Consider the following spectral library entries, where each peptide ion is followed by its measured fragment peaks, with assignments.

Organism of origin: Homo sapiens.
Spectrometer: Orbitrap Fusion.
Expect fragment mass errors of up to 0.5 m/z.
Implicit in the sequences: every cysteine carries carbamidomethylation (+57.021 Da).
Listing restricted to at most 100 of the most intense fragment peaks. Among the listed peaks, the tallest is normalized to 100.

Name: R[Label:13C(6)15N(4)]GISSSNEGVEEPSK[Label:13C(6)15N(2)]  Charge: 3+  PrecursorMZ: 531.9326
[136.1,15.15]
[137.1,64.75] (y1-H2O)
[147.1,13.20]
[155.1,26.54] (y1)
[157.1,10.49]
[167.1,12.70]
[175.0,22.67]
[185.1,19.86]
[187.0,15.42]
[226.0,9.74]
[240.1,20.00]
[242.1,17.42] (y2)
[244.1,8.26]
[253.0,15.64]
[254.1,8.76]
[258.9,9.32]
[272.1,11.24]
[281.9,8.41]
[283.0,9.26]
[285.1,8.85]
[333.7,31.98]
[337.1,11.60] (b3)
[338.2,8.38]
[339.2,71.97] (y3)
[340.3,12.63]
[382.3,100.00]
[383.3,9.98]
[403.8,11.51]
[406.3,9.21]
[412.3,10.75]
[417.3,8.44]
[424.2,17.22] (b4)
[427.2,9.58]
[435.1,11.22]
[436.3,9.91]
[449.2,8.34]
[450.2,13.48]
[453.7,9.16]
[463.3,18.84]
[464.2,8.95]
[468.4,17.37]
[469.5,11.16]
[483.2,15.00]
[493.2,14.16]
[511.3,16.31] (b5)
[512.2,8.77]
[514.3,12.08]
[516.4,11.15]
[518.3,10.17]
[522.4,8.93]
[523.1,12.71]
[524.0,13.01]
[525.3,19.56]
[526.3,9.44]
[548.4,12.81]
[552.3,11.16]
[557.2,8.92]
[558.5,8.45]
[567.2,10.76]
[569.2,11.43]
[570.3,11.15]
[572.4,10.37]
[579.3,22.41] (y5-H2O)
[580.3,26.66] (b6-H2O or y5-NH3)
[581.2,8.28]
[586.5,8.75]
[589.9,13.13]
[597.3,39.82] (y5)
[598.3,34.96]
[599.2,11.63]
[615.3,11.29]
[634.3,10.03]
[641.5,8.42]
[652.3,11.69]
[666.3,28.20]
[667.3,12.35]
[669.1,8.38]
[670.4,9.45]
[677.3,18.57]
[680.4,8.41]
[683.5,8.98]
[684.4,8.70]
[685.7,8.39]
[690.5,9.11]
[696.4,9.03] (y6)
[712.3,31.15] (b7)
[713.3,8.34] (b7 isotope)
[719.6,8.34]
[745.3,10.38]
[753.3,27.42] (y7)
[754.3,14.95] (y7 isotope)
[763.4,51.81]
[764.3,26.81]
[806.3,20.85]
[813.5,8.49]
[828.4,11.74]
[881.4,16.28]
[882.3,13.89]
[898.3,12.59] (b9)
[899.2,9.38]
Conf.: very strong

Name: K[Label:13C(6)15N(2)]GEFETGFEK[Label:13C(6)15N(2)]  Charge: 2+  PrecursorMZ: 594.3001
[119.1,2.10]
[120.1,22.07] (immonium F)
[136.2,5.79]
[137.1,100.00] (y1-H2O)
[155.0,35.38] (y1)
[176.1,5.55] (b2-H2O)
[183.1,2.62]
[194.1,3.56] (b2)
[201.0,2.33]
[205.1,2.23]
[215.1,2.25]
[216.8,2.41]
[248.1,11.81]
[249.2,3.73]
[266.1,26.44] (y2-H2O)
[277.1,8.59]
[284.1,17.24] (y2)
[288.2,2.81]
[294.1,2.79]
[305.1,8.12] (b3-H2O)
[306.0,3.00]
[323.1,5.92] (b3)
[334.1,3.49]
[344.5,2.14]
[353.1,5.08]
[371.2,12.72]
[389.2,4.02]
[394.2,11.47]
[395.4,3.23]
[417.3,2.65]
[431.2,4.35] (y3)
[435.2,6.95]
[436.2,2.95]
[444.2,2.96]
[452.2,2.28] (b4-H2O)
[470.2,4.09]
[481.3,2.36]
[484.3,2.63]
[488.2,9.94] (y4)
[489.2,2.69] (y4 isotope)
[494.5,2.29]
[564.2,2.76]
[565.2,2.21]
[567.2,3.14]
[571.3,3.03]
[572.5,3.08]
[576.3,6.40]
[581.3,2.84] (b5-H2O)
[585.6,27.56] (p-H2O++)
[589.3,17.14] (y5)
[590.3,4.21] (y5 isotope)
[599.2,3.49] (b5)
[603.2,2.87]
[604.3,5.98]
[661.4,2.31]
[677.4,2.62]
[682.2,2.92] (b6-H2O)
[687.4,6.23]
[700.4,4.82]
[701.3,2.29]
[705.4,11.07]
[718.3,8.33] (y6)
[719.3,2.83] (y6 isotope)
[722.5,2.65]
[739.3,4.35] (b7-H2O)
[746.5,2.15]
[756.5,2.03]
[757.4,11.44] (b7)
[758.4,4.33] (b7 isotope)
[774.4,5.88]
[790.5,12.34]
[795.4,6.70]
[818.5,14.10]
[859.4,3.14]
[865.4,11.85] (y7)
[866.4,3.27] (y7 isotope)
[875.4,2.47]
[876.4,4.19] (a8)
[877.5,8.88]
[886.3,5.45] (b8-H2O)
[887.4,9.61] (b8-NH3)
[904.4,11.13] (b8)
[905.5,20.67]
[906.5,2.31]
[976.4,2.25] (y8-H2O)
[994.4,6.19] (y8)
[995.3,3.52] (y8 isotope)
[1005.5,2.54] (a9)
[1006.5,16.64]
[1007.5,2.68]
[1015.4,3.78] (b9-H2O)
[1016.4,4.09] (b9-NH3)
[1033.4,9.80] (b9)
[1034.5,34.99]
[1035.5,2.63]
[1050.4,2.34]
[1051.4,36.23] (y9)
[1052.4,31.64]
[1053.5,3.87]
[1057.6,3.50]
Conf.: very strong

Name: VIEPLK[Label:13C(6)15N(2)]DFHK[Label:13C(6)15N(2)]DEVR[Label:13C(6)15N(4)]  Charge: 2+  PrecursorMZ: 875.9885
[159.0,4.01]
[175.1,6.41]
[183.1,10.38]
[185.1,36.07] (y1 or a2)
[186.1,4.41]
[199.0,2.78]
[200.0,4.21]
[201.1,4.80]
[211.1,5.32]
[212.1,2.69]
[213.1,20.63] (b2)
[214.1,3.55]
[243.1,3.33]
[250.2,3.57]
[252.1,3.04]
[254.1,2.99]
[284.2,19.34] (y2)
[287.1,4.96]
[289.2,3.89]
[317.1,3.17]
[340.1,3.08]
[342.2,3.21] (b3)
[347.2,5.73]
[369.2,2.87]
[400.1,3.12]
[413.2,12.85] (y3)
[414.2,2.79] (y3 isotope)
[428.2,2.66]
[445.2,4.58]
[446.2,2.92]
[462.3,4.35]
[499.3,3.17]
[528.2,6.52] (y4)
[558.4,3.78]
[573.3,3.34]
[600.5,15.36] (y9++)
[656.9,7.07] (y10++)
[664.3,7.05] (y5)
[665.4,2.81] (y5 isotope)
[686.3,3.21]
[687.4,5.52]
[696.7,4.60]
[705.5,100.00] (y11++)
[706.3,18.19]
[746.4,5.41]
[751.9,3.04]
[761.0,46.24] (y12-H2O++)
[762.0,9.56]
[770.1,14.52] (y12++)
[771.0,3.24]
[785.5,2.86] (b7-H2O)
[801.4,10.98] (y6)
[802.4,3.43] (y6 isotope)
[803.4,5.19] (b7)
[813.3,2.98]
[814.4,4.19]
[815.4,3.67]
[826.6,6.89]
[832.4,2.72]
[858.4,4.83]
[859.5,4.08]
[867.1,6.50]
[868.1,2.92]
[901.4,9.56]
[902.4,9.89]
[903.4,4.25]
[948.4,23.76] (y7)
[949.4,11.26] (y7 isotope)
[950.4,4.08]
[997.5,2.97]
[1063.4,27.49] (y8)
[1064.4,25.37]
[1065.4,22.01]
[1066.5,6.63]
[1126.4,4.33]
[1175.5,2.80]
[1176.5,4.09]
[1192.5,7.11]
[1193.5,13.39]
[1194.5,5.99]
[1199.6,16.00] (y9)
[1200.6,11.33] (y9 isotope)
[1201.5,3.67]
[1225.5,5.48]
[1263.6,4.84]
[1264.6,8.08]
[1265.6,5.12]
[1312.6,4.37] (y10)
[1313.6,3.64] (y10 isotope)
[1338.6,2.62] (b11)
[1350.6,5.12]
[1351.6,15.92]
[1352.6,7.61]
[1409.6,30.13] (y11)
[1410.6,21.36] (y11 isotope)
[1411.7,9.27]
[1467.7,3.01] (b12)
[1468.7,3.54]
[1538.7,4.98] (y12)
[1539.7,5.37] (y12 isotope)
Conf.: very strong

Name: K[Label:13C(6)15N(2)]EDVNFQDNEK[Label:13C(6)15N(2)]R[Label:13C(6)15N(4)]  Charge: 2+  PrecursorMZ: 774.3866
[137.1,64.18]
[185.1,46.52] (y1)
[211.2,20.16]
[234.1,26.24]
[248.1,26.83] (b2-H2O)
[252.1,26.76]
[266.1,31.35] (b2)
[321.2,39.03] (y2)
[345.1,15.44]
[357.1,23.45]
[363.1,37.65] (b3-H2O)
[381.2,21.01] (b3)
[434.1,16.95]
[452.1,15.79]
[480.3,24.06] (b4)
[484.5,15.65]
[491.1,29.17]
[496.1,41.40]
[525.4,20.76]
[535.1,25.36]
[563.4,15.30]
[564.3,38.30] (y4)
[567.0,15.81]
[569.3,15.19]
[574.0,23.62]
[576.1,20.41]
[577.2,24.48] (b5-NH3)
[578.1,15.65]
[584.3,23.43] (y9++)
[587.4,27.73]
[594.0,17.69]
[610.0,17.11]
[622.1,15.57]
[624.4,23.45]
[628.2,45.57]
[629.4,32.36]
[638.5,16.67]
[642.0,44.00] (y10++)
[642.9,19.56]
[650.4,24.64]
[651.1,16.15]
[657.8,16.95]
[665.3,17.29]
[670.0,17.78]
[675.2,24.27]
[679.3,31.92] (y5)
[682.9,15.43]
[689.1,17.63]
[691.4,25.94]
[693.2,38.32]
[697.3,18.19]
[700.9,22.36]
[706.5,21.83]
[709.2,65.60]
[711.4,21.52]
[713.4,17.68]
[715.4,18.27]
[716.3,24.14]
[717.7,26.49]
[719.9,15.31]
[720.6,15.19]
[721.3,15.57]
[722.0,24.98]
[722.8,19.07]
[723.7,25.29]
[724.9,65.75]
[725.7,29.85]
[728.2,26.13]
[729.3,17.56]
[741.6,30.24]
[747.5,99.16]
[756.2,18.26]
[763.2,27.48]
[765.1,93.50] (p-H2O++)
[765.8,76.64]
[788.3,15.02]
[807.3,62.08] (y6)
[808.2,19.82] (y6 isotope)
[811.3,21.75]
[829.3,20.58]
[854.3,21.16]
[876.4,16.39]
[903.1,15.70]
[919.3,25.48]
[925.5,43.69]
[926.6,21.75]
[954.4,61.89] (y7)
[955.5,23.30] (y7 isotope)
[1062.4,30.96]
[1063.5,16.45]
[1068.4,100.00] (y8)
[1069.4,33.54] (y8 isotope)
[1138.4,21.77]
[1166.6,15.40]
[1167.5,26.74] (y9)
[1168.4,20.76] (y9 isotope)
[1275.6,18.71]
[1282.5,40.52] (y10)
[1283.5,39.56] (y10 isotope)
[1411.6,29.66] (y11)
Conf.: very strong

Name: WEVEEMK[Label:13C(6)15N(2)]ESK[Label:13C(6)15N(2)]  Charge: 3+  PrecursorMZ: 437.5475
[120.2,3.40]
[129.1,4.50]
[130.1,18.91]
[132.1,32.42]
[133.1,2.92]
[136.1,16.05]
[137.1,63.72] (y1-H2O)
[138.1,4.31]
[142.1,3.49]
[144.1,3.66]
[147.1,7.15]
[155.1,16.35] (y1)
[156.1,4.97]
[158.2,3.18]
[159.0,67.29] (immonium W)
[160.1,9.76]
[167.0,2.94]
[170.0,100.00]
[171.1,12.52]
[183.1,44.90]
[184.1,11.13]
[185.2,7.01]
[187.1,9.01]
[200.2,3.72]
[201.1,49.58]
[202.1,7.00]
[209.1,3.78]
[211.1,9.42]
[216.1,12.32]
[217.1,3.35]
[218.1,6.99]
[219.2,3.05]
[224.1,6.09] (y2-H2O)
[225.1,4.72]
[227.1,2.94]
[229.1,10.48]
[230.2,3.12]
[233.1,4.01]
[241.1,6.95]
[242.1,22.60] (y2)
[243.1,4.54]
[248.1,6.46]
[259.0,10.64]
[266.1,3.10]
[268.2,11.16]
[270.2,2.76]
[271.1,8.23]
[278.1,4.87]
[288.1,3.60]
[298.1,2.93] (b2-H2O)
[299.1,11.13]
[316.1,9.86] (b2)
[317.1,3.53]
[319.8,4.11]
[331.2,7.64]
[332.2,3.25]
[335.1,3.19]
[340.1,3.52]
[352.2,3.63]
[353.2,18.04] (y3-H2O)
[358.1,3.18]
[369.2,2.85]
[370.2,5.42]
[371.2,13.37] (y3)
[372.1,3.74] (y3 isotope)
[375.0,5.26]
[379.1,3.30]
[397.2,5.29] (b3-H2O)
[398.2,5.95]
[429.3,3.06]
[430.6,3.82]
[439.6,8.61]
[442.3,5.32]
[460.2,9.34]
[461.2,4.44]
[469.5,5.40]
[470.3,2.78]
[489.2,5.57]
[490.2,4.13]
[499.2,12.59]
[507.3,12.52] (y4)
[508.2,8.69]
[526.4,11.55] (b8-H2O++)
[527.3,3.33]
[559.3,3.10]
[598.4,3.08]
[619.3,2.81]
[620.2,4.24]
[637.3,7.82]
[638.3,13.89] (y5)
[639.3,3.46] (y5 isotope)
[646.3,12.38]
[647.3,4.95]
[655.3,3.95]
[656.2,3.17]
[749.4,4.52]
[767.3,11.55] (y6)
[878.4,5.06]
[896.4,12.19] (y7)
[897.4,6.50] (y7 isotope)
Conf.: very strong